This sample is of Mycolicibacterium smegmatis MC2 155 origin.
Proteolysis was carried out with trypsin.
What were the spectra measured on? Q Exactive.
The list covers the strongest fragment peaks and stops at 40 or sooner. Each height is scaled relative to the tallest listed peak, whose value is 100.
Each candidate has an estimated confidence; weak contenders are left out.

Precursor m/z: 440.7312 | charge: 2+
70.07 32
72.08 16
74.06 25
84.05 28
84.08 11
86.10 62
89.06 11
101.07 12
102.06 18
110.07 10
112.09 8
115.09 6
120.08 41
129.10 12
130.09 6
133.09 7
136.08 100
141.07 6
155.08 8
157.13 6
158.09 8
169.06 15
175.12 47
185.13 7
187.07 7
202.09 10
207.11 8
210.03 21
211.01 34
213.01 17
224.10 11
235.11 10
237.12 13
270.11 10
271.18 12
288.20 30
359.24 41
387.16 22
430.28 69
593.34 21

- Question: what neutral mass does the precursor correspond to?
  Subtract 1.00728 from the m/z and multiply the result by 2: 879.448 Da.

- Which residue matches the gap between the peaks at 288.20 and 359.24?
  The match is alanine (A): gap 71.04, residue mass 71.04.

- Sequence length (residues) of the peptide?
  8 residues.

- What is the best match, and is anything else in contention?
  * EGTYAALR (99%)

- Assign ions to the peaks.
  immonium T at 74.06; immonium E-H2O at 84.05; immonium L/I at 86.10; a1 at 102.06; immonium R-NH3 at 112.09; immonium Y at 136.08; int. AL-CO at 157.13; y1-NH3 at 158.09; b2-H2O at 169.06; y1 at 175.12; int. AL at 185.13; b2 at 187.07; int. YA-CO at 207.11; int. YA at 235.11; b3-H2O at 270.11; y2-NH3 at 271.18; y2 at 288.20; y3 at 359.24; y4 at 430.28; y5 at 593.34